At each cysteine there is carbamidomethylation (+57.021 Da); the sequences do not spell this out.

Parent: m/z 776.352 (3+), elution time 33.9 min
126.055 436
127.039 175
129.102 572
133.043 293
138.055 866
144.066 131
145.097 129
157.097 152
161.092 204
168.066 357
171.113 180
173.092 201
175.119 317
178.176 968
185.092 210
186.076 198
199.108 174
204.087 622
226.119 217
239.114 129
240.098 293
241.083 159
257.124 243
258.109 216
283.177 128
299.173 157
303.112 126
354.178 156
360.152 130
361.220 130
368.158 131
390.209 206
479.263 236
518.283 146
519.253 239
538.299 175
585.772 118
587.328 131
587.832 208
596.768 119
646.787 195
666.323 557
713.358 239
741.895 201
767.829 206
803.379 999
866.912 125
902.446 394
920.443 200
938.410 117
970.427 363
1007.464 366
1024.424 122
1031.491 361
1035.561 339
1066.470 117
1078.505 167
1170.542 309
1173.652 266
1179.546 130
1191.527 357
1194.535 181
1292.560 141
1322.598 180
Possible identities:
#1 AACEQLHQQQQQQQEETTAA 0.90
Mods: only the fixed ones | Elemental formula: C92H147N31O38S | Calculated mass: 2326.0244 Da | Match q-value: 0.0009 | Protein match: Transcriptional activator protein Pur-alpha (Pura, P42669) | Protein positions: 289-308 | Protein's organism: Mus musculus | Neutral mass: 2326.034 Da | Order taken from the database: A1-C3, E4-Q8, Q12-T18
Peaks accounted for:
126.055 436 unassigned
127.039 175 unassigned
129.102 572 unassigned
133.043 293 Imm-C(cam)
138.055 866 unassigned
144.066 131 unassigned
145.097 129 unassigned
157.097 152 unassigned
161.092 204 y2
168.066 357 unassigned
171.113 180 unassigned
173.092 201 unassigned
175.119 317 unassigned
178.176 968 unassigned
185.092 210 unassigned
186.076 198 unassigned
199.108 174 unassigned
204.087 622 unassigned
226.119 217 unassigned
239.114 129 unassigned
240.098 293 unassigned
241.083 159 unassigned
257.124 243 unassigned
258.109 216 unassigned
283.177 128 unassigned
299.173 157 unassigned
303.112 126 b3
354.178 156 unassigned
360.152 130 unassigned
361.220 130 unassigned
368.158 131 unassigned
390.209 206 unassigned
479.263 236 unassigned
518.283 146 unassigned
519.253 239 unassigned
538.299 175 unassigned
585.772 118 unassigned
587.328 131 unassigned
587.832 208 unassigned
596.768 119 unassigned
646.787 195 unassigned
666.323 557 unassigned
713.358 239 unassigned
741.895 201 unassigned
767.829 206 unassigned
803.379 999 unassigned
866.912 125 unassigned
902.446 394 unassigned
920.443 200 unassigned
938.410 117 b8
970.427 363 unassigned
1007.464 366 unassigned
1024.424 122 unassigned
1031.491 361 unassigned
1035.561 339 unassigned
1066.470 117 b9
1078.505 167 unassigned
1170.542 309 unassigned
1173.652 266 unassigned
1179.546 130 unassigned
1191.527 357 unassigned
1194.535 181 b10
1292.560 141 unassigned
1322.598 180 b11

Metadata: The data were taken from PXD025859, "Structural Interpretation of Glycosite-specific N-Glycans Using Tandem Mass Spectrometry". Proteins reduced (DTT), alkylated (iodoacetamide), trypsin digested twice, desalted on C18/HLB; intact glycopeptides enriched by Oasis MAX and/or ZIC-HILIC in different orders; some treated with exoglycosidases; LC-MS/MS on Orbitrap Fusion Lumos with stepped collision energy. Sample conditions: organism: Mus musculus; material: brain; treatment: hexosaminidase. The proteins were cleaved with trypsin. Instrument = Orbitrap Fusion Lumos; fragmentation = HCD.